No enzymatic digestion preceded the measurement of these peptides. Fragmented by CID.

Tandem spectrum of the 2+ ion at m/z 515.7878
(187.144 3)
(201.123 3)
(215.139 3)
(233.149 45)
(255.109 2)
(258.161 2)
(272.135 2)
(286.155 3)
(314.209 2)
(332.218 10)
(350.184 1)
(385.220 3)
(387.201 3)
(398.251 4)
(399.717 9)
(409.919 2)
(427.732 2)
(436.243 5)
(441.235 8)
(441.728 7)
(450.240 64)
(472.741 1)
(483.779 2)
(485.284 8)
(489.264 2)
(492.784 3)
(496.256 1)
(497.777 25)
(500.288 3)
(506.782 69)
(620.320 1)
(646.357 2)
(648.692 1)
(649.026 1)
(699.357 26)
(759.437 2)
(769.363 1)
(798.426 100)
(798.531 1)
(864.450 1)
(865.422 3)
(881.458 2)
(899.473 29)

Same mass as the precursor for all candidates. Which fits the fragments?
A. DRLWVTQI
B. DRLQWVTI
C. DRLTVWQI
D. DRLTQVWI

The answer is B.

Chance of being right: 99%
Identified fragments: b6+ at 798.426, precursor-H2O++ at 506.782, b7++ at 450.240, y2+ at 233.149, b7+ at 899.473, b5+ at 699.357, y3+ at 332.218, b6++ at 399.717, b7-H2O++ at 441.235, b7-NH3++ at 441.728, internal RLQ at 398.251, b3+ at 385.220, y4-H2O+ at 500.288, y2-H2O+ at 215.139, internal WV at 286.155, internal VT at 201.123, internal WVT at 387.201, internal WV-CO at 258.161, b2+ at 272.135, y6+ at 759.437, b7-H2O+ at 881.458, b2-NH3+ at 255.109, y5+ at 646.357, y3-H2O+ at 314.209, b4-NH3+ at 496.256, b5++ at 350.184